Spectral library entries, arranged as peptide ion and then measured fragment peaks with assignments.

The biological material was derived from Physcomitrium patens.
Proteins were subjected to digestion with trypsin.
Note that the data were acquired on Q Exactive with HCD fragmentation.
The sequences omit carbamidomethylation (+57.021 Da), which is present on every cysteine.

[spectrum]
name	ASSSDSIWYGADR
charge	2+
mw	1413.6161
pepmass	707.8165
mz	RA	annotation
118.530	9
123.922	9
124.664	8
131.082	13	a(2)
159.076	16	b(2)
159.090	9	Imm-W
160.999	8
175.119	28	y(1)
177.065	10
228.097	24	b(3)-H2O
230.115	13
263.621	10
272.088	19	int SSD-H2O
290.096	13	int SSD
329.872	10
377.128	18	int SSSD
418.201	31	y(4)
521.830	12
572.832	11
581.263	35	y(5)
588.248	14
589.242	14
621.724	11
767.349	100	y(6)
775.319	11
776.317	20
880.423	21	y(7)
890.400	13
951.174	13
967.461	42	y(8)
978.429	12
998.819	11
1082.469	21	y(9)
1169.525	25	y(10)
Reliability: almost certain